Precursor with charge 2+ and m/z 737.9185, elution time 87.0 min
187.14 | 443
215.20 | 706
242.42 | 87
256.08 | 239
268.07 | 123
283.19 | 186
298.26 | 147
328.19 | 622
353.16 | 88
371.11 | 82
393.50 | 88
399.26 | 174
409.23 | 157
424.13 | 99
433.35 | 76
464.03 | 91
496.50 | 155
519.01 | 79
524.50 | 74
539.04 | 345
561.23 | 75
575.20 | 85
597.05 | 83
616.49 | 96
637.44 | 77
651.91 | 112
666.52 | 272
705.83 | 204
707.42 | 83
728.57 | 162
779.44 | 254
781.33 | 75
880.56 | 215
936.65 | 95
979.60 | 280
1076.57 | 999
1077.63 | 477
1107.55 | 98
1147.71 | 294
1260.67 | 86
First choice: TLIAPSILAADFSR (0.50); or TLLAPSILAADFSR (0.50)
Observed mass: 1473.822 Da
Fragment annotation (best match):
187.14: a2
215.20: b2
328.19: b3
399.26: b4
409.23: y3
496.50: b5
524.50: y4
539.04: y10 2+
666.52: y6
779.44: y7
880.56: b9
979.60: y9
1076.57: y10
1077.63: y10 13C
1147.71: y11
1260.67: y12

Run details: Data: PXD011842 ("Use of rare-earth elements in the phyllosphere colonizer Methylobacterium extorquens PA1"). The sample originates from Methylorubrum extorquens PA1. Conditions of this sample: strain: PA1; material: bacterial cells; setting: in planta (Arabidopsis thaliana phyllosphere). The sample was digested using trypsin. Instrument: Orbitrap Fusion, HCD. Fragment tolerance: 0.5 m/z.